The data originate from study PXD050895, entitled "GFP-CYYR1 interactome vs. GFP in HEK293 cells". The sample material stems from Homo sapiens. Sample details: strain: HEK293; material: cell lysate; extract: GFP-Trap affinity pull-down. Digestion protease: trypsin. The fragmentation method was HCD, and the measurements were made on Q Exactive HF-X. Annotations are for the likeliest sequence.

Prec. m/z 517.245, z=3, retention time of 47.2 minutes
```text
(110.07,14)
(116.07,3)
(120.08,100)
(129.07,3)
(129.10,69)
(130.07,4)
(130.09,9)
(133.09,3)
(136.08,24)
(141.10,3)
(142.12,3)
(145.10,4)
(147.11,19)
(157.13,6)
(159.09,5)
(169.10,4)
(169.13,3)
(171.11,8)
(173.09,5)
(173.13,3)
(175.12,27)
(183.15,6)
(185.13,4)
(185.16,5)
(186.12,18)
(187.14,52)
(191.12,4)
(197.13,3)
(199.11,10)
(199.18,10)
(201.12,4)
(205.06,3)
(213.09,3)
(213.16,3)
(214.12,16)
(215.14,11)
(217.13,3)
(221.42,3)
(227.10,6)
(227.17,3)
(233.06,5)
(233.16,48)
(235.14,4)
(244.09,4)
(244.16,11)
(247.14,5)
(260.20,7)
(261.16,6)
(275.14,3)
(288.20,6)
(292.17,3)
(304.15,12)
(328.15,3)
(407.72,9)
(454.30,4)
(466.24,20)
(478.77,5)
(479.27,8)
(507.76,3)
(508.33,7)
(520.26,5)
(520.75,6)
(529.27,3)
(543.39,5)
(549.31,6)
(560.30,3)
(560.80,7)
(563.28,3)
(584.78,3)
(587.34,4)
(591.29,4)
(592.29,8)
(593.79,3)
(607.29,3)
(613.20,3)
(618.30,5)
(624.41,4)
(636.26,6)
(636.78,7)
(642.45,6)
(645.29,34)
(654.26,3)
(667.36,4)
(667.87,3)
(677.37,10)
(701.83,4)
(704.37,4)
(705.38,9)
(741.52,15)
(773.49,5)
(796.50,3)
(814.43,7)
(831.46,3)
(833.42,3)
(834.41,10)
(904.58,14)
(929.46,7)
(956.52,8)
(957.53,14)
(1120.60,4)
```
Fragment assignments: 175.12 = y1 +R, 288.20 = y2 +L, 549.31 = y4 +NF, 677.37 = y5 +Q, 814.43 = y6 +H, 407.72 = y6²⁺, 929.46 = y7 +D, 529.27 = y8²⁺ +Q, 645.29 = y10²⁺ +CE, 701.83 = y11²⁺ +I, 261.16 = b2 +FI, 520.26 = y8-H2O²⁺, 520.75 = y8-NH3²⁺, 584.78 = y9-H2O²⁺, 636.78 = y10-NH3²⁺, 233.16 = a2, 110.07 = immonium H, 120.08 = immonium F
Suggested sequence: FICEQDHQNFLR
Match confidence: very high
Modified residues: none; Elemental formula: C68H100N20O20S; Monoisotopic mass: 1548.7143 Da; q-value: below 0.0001; From protein: Heat shock protein 105 kDa (HSPH1, Q92598); Position in protein: 656-667
Apparently also in the isolation window: KYVVGLIIK [z=2] - 147.11 = y1, 260.20 = y2, 292.17 = b2, 543.39 = y5, 642.45 = y6, 741.52 = y7, 773.49 = b7, 904.58 = y8